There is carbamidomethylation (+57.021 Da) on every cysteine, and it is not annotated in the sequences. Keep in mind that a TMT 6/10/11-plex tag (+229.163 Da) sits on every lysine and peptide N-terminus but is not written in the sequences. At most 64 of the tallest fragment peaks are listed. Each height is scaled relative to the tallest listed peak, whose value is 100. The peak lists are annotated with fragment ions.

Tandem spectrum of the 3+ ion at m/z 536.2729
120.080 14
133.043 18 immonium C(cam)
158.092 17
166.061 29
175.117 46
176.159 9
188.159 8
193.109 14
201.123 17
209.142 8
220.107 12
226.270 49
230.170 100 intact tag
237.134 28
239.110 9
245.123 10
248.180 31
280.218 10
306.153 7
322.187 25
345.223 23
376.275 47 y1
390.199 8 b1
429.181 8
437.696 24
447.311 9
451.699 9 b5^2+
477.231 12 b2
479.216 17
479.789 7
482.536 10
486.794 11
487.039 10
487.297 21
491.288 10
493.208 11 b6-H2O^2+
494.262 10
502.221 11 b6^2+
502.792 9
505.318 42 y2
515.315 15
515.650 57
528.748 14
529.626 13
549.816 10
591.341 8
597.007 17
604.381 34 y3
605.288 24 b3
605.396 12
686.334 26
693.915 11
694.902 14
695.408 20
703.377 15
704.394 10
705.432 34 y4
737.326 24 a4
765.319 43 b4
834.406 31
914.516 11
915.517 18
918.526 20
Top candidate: CSQCHTVEK
How sure: 99%
Not ruled out: none
Chemical formula: C60[13C]8H113N17[15N]2O21S2; Error: -2.5 ppm; Share of listed intensity explained: 33%; Bond coverage: 8 of 8; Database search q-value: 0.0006; Protein match: Cytochrome c (CYCS, P99999); Precursor neutral mass: 1605.797 Da

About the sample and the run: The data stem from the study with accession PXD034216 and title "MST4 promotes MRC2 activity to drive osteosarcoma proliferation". This one is from Homo sapiens. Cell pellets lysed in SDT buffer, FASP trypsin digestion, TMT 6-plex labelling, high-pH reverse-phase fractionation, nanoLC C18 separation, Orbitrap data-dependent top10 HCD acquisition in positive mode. Sample details: strain: SaOS-2; material: osteosarcoma cells; tmt mix: MST4 overexpression and empty vector control, three replicates each. Digestion: trypsin. The instrument was Orbitrap Fusion, and the fragmentation method was HCD.